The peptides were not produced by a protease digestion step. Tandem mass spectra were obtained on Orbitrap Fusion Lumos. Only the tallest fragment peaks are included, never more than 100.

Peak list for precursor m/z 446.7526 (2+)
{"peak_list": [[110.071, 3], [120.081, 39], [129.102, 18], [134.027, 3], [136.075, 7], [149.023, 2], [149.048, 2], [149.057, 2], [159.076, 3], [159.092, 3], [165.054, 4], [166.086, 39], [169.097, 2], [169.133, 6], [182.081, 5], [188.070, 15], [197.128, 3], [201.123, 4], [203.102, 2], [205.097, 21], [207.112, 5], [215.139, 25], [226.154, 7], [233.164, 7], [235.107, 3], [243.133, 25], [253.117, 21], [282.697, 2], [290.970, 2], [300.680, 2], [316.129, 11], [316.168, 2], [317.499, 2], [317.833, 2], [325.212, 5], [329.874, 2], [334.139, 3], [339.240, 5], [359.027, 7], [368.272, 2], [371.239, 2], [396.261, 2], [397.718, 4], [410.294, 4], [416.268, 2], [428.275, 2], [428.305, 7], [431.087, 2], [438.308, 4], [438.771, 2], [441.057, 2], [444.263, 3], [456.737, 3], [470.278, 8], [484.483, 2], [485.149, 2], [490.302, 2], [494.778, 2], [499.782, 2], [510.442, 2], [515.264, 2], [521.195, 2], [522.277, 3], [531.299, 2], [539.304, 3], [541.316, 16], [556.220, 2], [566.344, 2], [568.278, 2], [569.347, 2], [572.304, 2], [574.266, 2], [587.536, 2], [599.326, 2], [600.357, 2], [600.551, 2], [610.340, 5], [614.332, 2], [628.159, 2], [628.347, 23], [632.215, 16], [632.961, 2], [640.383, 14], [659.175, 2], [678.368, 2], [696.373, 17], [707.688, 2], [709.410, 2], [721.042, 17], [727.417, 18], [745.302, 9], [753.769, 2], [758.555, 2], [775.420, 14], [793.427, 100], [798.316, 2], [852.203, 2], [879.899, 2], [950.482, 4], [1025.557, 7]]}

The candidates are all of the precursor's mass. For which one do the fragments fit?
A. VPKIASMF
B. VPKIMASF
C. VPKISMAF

B, that is, VPKIMASF.

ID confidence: 99%
Identified fragments:
y7 793.427
Imm-F 120.081
y1 166.086
PKIMAS internal 628.347
y2 253.117
b7 727.417
y6 696.373
PKIMA internal 541.316
y7-H2O 775.420
b6 640.383
PKIM internal 470.278
PK internal 226.154
a2 169.133
PKI internal 339.240
b4 438.308
KIMA internal 444.263
b2 197.128
y2-H2O 235.107
AS internal 159.076
b5 569.347
y6-H2O 678.368
b7-H2O 709.410
IMA internal 316.168
y5 568.278